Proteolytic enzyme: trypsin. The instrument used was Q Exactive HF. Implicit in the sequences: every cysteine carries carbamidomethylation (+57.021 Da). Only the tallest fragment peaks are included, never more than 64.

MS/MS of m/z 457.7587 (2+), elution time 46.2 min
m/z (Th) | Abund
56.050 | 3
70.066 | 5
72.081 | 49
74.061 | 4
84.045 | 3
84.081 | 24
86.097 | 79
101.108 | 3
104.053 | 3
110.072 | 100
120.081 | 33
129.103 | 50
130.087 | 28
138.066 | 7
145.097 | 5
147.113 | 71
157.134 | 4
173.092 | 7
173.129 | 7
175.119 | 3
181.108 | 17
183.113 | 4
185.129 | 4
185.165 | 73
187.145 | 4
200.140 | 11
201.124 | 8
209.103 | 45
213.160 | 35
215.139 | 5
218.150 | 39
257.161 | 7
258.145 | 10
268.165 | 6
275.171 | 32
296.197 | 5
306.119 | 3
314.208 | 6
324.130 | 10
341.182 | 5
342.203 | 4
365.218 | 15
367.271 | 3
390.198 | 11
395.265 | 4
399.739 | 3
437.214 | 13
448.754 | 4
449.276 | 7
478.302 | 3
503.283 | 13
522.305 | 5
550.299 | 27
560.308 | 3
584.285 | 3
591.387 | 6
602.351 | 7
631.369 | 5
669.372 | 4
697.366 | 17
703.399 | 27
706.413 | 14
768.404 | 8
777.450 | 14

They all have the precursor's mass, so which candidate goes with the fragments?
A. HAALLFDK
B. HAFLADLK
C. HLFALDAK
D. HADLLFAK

D, which is HADLLFAK. b and y ions matched in the spectrum: 5 for A, 5 for B, 5 for C and 14 for D.

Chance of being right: 99%
Matched peaks:
110.07	Imm-H
86.10	Imm-L/I
147.11	y1
129.10	y1-H2O
209.10	b2
218.15	y2
120.08	Imm-F
130.09	y1-NH3
550.30	b5
84.08	Imm-K-NH3
181.11	a2
697.37	b6
365.22	y3
706.41	y6
777.45	y7
437.21	b4
200.14	y2-H2O
324.13	b3
768.40	b7
201.12	y2-NH3
591.39	y5
522.31	a5
296.20	y5++
669.37	a6
448.75	precursor-H2O++
342.20	internal DLL
306.12	b3-H2O
478.30	y4
101.11	Imm-K